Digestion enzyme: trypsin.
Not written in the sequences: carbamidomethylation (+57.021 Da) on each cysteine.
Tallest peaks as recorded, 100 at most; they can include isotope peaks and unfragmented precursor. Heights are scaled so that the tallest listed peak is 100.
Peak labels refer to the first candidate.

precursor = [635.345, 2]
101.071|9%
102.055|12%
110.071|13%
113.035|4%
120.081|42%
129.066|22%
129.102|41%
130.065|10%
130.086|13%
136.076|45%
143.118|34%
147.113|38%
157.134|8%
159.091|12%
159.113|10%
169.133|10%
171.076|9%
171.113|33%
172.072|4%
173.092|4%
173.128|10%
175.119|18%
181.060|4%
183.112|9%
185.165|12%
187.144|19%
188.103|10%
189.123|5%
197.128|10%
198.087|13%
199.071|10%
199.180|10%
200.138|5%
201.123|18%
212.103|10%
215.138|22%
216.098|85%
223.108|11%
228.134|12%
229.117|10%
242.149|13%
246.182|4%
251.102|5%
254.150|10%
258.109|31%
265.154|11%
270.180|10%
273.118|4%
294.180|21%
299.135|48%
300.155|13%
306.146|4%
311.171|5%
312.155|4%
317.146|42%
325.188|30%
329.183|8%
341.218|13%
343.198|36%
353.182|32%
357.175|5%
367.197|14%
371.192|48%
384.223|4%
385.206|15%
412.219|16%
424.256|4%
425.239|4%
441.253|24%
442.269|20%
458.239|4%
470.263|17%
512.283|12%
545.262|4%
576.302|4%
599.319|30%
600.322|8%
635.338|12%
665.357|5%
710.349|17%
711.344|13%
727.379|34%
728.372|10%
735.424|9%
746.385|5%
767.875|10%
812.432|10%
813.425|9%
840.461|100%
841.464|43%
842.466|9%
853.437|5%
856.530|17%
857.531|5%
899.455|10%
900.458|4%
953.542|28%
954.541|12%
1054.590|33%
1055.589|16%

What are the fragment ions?
101.071 is imm. Q | 120.081 is imm. F | 129.102 is y1-H2O | 130.086 is y1-NH3 | 147.113 is y1 | 188.103 is a2 | 198.087 is b2-H2O | 199.071 is b2-NH3 | 216.098 is b2 | 294.180 is y2 | 299.135 is b3-H2O | 306.146 is internal-SAF | 311.171 is internal-NTI-H2O | 317.146 is b3 | 329.183 is internal-NTI | 412.219 is b4-H2O | 441.253 is y3 | 442.269 is internal-NTIL | 512.283 is y4 | 576.302 is y10-NH3^2 | 599.319 is y5 | 600.322 is y5+i | 710.349 is y6-NH3 | 727.379 is y6 | 840.461 is y7 | 841.464 is y7+i | 842.466 is y7+2i | 953.542 is y8 | 954.541 is y8+i | 1054.590 is y9 | 1055.589 is y9+i

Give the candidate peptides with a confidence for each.
TNTILQSAFFK
ID confidence: high
Could also be: none

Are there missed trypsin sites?
No missed cleavages.

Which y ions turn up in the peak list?
y1, y2, y3, y4, y5, y6, y7, y8 and y9.

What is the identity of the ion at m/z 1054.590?
m/z: 1054.590 | Ion: y9 | Description: the last 9 residues (TILQSAFFK), charge 1+